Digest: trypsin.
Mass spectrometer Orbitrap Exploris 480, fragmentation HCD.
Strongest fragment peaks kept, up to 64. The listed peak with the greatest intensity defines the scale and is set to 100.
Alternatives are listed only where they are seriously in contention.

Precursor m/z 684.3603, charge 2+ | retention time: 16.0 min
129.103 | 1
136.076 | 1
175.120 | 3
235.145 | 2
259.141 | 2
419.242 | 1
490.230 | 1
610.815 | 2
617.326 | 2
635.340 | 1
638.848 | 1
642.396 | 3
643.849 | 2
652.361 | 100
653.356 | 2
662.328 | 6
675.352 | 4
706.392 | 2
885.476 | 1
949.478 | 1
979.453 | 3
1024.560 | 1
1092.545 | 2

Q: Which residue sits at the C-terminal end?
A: R, that is, arginine.

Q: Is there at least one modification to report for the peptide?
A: Affirmative: oxidation on M7.

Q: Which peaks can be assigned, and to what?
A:
m/z 175.120: y1
m/z 706.392: y6
m/z 949.478: y8
m/z 419.242: b3
m/z 662.328: b5
m/z 979.453: b8
m/z 490.230: b8++
m/z 1092.545: b9
m/z 259.141: y2-NH3
m/z 642.396: y6-CH4SO
m/z 885.476: y8-CH4SO
m/z 235.145: a2
m/z 652.361: precursor-CH4SO++
m/z 675.352: precursor-H2O++
m/z 136.076: immonium Y

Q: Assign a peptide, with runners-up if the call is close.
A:
1. YVRQDLM(ox)GITR 99%